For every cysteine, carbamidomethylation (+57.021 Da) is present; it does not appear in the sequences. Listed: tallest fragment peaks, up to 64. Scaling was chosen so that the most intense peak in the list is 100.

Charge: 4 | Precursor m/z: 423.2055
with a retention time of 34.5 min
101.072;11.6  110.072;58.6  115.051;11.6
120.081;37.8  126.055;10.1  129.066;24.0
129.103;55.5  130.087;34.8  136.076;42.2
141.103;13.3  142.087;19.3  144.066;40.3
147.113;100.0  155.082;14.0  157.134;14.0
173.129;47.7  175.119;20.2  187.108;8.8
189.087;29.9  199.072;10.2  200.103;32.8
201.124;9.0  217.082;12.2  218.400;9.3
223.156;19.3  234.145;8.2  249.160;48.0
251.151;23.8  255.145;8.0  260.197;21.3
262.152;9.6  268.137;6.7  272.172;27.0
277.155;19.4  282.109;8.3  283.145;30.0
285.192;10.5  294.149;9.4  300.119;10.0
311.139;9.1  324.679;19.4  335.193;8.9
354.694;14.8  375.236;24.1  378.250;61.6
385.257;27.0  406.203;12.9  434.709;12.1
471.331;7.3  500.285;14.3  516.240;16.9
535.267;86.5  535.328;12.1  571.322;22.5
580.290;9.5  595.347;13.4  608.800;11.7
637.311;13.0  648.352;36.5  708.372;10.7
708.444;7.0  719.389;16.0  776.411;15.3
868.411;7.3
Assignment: DTTVK(gg)YCHADIPR, probability 99%
Modifications: a diglycine remnant of ubiquitin on K5 | Calculated monoisotopic mass: 1688.7941 Da | Cleavages seen: 10 of 12 | Order taken from the database: D1-T2, T3-V4
Peaks accounted for: 175.119 = y1; 272.172 = y2; 385.257 = y3; 500.285 = y4; 571.322 = y5; 354.694 = y6++; 868.411 = y7; 434.709 = y7++; 516.240 = y8++; 637.311 = y9++; 217.082 = b2; 255.145 = y2-NH3; 277.155 = y5-H2O++; 199.072 = b2-H2O; 300.119 = b3-H2O; 189.087 = a2; 110.072 = immonium H; 136.076 = immonium Y

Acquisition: organism=Homo sapiens. The study develops a data-independent acquisition workflow for antibody-enriched diGly (ubiquitin remnant) peptides and applies it to TNF signaling and the circadian ubiquitinome in human cell lines. Conditions of this sample: strain: U2OS; material: cells; treatment: MG132 (proteasome inhibitor); dose: 10 µM; time: 4 h; medium: DMEM with 10% fetal bovine serum; extract: diGly (K-ε-GG) antibody enrichment; fraction: pool P2. Digestion enzyme: trypsin. Spectra were recorded on Q Exactive using HCD fragmentation.